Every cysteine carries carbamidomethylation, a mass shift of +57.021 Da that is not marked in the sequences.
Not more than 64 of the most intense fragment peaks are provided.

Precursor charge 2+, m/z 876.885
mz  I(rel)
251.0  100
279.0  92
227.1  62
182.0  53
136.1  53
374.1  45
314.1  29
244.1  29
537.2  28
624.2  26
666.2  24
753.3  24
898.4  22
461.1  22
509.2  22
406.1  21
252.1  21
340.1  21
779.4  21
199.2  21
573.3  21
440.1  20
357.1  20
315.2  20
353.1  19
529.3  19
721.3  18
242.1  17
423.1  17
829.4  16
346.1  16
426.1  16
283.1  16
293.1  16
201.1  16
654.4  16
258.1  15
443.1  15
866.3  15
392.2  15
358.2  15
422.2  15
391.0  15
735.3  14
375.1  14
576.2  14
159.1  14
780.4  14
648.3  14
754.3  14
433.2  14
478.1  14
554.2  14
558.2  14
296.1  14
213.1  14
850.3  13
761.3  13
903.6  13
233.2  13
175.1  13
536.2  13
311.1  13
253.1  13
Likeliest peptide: DYISPEFYELQDAY
Confidence: good
PTMs: none
Formula: C82H109N15O28
Theoretical neutral mass: 1751.7566 Da
Share of listed intensity explained: 32%
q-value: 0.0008
Protein: NAD(P)H-quinone oxidoreductase subunit J (ndhJ, Q10YT5)
Taxon: Trichodesmium erythraeum
Neutral mass: 1751.755 Da
Matched peaks: 182.0 y1+; 279.0 b2+; 392.2 b3+; 576.2 b5+; 478.1 y4-H2O+; 721.3 y6-NH3+; 374.1 b3-H2O+; 461.1 b4-H2O+; 558.2 b5-H2O+; 251.0 a2+; 136.1 imm Y; 375.1 b3-H2O+ M+1

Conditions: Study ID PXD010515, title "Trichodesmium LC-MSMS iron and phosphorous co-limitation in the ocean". Source organism: Trichodesmium erythraeum IMS101. The sample: strain: IMS101. The enzyme used for digestion was trypsin. Data acquired on Orbitrap Fusion. Fragment m/z values are accurate only to about 0.5.